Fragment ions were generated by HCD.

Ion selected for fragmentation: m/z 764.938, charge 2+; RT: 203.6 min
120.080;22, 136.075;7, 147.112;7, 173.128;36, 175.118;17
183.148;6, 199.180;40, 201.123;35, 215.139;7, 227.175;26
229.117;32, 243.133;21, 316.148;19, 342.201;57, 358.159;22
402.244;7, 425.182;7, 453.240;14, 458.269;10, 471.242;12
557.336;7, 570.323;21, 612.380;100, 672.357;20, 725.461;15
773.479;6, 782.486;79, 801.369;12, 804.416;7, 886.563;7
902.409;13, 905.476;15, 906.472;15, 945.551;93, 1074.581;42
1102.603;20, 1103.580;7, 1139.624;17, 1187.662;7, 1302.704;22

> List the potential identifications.
LLDLEYGLPIQVR, probability 99%

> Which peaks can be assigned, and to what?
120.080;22 n/a, 136.075;7 Imm-Y, 147.112;7 n/a, 173.128;36 n/a, 175.118;17 y1
183.148;6 n/a, 199.180;40 a2, 201.123;35 LD-CO internal, 215.139;7 LE-CO internal, 227.175;26 b2
229.117;32 LD internal, 243.133;21 LE internal, 316.148;19 n/a, 342.201;57 b3, 358.159;22 DLE internal
402.244;7 y3, 425.182;7 n/a, 453.240;14 n/a, 458.269;10 n/a, 471.242;12 LDLE internal
557.336;7 n/a, 570.323;21 n/a, 612.380;100 y5, 672.357;20 n/a, 725.461;15 y6
773.479;6 n/a, 782.486;79 y7, 801.369;12 n/a, 804.416;7 b7, 886.563;7 n/a
902.409;13 n/a, 905.476;15 n/a, 906.472;15 n/a, 945.551;93 y8, 1074.581;42 y9
1102.603;20 n/a, 1103.580;7 n/a, 1139.624;17 n/a, 1187.662;7 y10, 1302.704;22 y11

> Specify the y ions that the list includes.
y1, y3, y5, y6, y7, y8, y9, y10 and y11.

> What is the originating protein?
Pre-mRNA-splicing factor RBM22 (RBM22, Q9NW64), residues 85 to 97.

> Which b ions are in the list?
b2, b3 and b7.